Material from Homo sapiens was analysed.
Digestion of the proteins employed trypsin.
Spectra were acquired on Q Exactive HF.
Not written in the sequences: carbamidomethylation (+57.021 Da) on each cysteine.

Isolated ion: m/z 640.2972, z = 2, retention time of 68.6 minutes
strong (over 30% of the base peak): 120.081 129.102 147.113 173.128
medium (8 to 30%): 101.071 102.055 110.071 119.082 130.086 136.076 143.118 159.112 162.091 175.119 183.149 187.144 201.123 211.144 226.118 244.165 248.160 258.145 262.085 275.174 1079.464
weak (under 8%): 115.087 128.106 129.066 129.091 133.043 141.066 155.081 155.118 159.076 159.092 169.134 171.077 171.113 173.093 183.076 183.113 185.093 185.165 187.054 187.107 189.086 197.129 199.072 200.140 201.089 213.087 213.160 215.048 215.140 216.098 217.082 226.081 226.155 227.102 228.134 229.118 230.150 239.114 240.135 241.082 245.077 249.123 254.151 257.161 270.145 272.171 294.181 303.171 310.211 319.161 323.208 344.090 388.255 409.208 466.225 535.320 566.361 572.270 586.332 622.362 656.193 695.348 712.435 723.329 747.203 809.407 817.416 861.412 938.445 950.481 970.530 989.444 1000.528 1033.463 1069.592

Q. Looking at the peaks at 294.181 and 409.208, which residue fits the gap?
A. The observed gap, 115.027, agrees with the residue mass of serine (S) with formylation, 115.027.

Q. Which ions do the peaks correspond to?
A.
147.11: y1
294.18: y2
409.21: y3
572.27: y4
1079.46: y9
201.12: b2
258.15: b3
129.10: y1-H2O
130.09: y1-NH3
183.11: b2-H2O
240.14: b3-H2O
173.13: a2
230.15: a3
120.08: Imm-F
136.08: Imm-Y

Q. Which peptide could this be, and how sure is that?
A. TVGSDTFYS(fo)FK
Confidence: 90%

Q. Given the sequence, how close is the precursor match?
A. The calculated value is m/z 640.2957, and the resulting error is +2.4 ppm.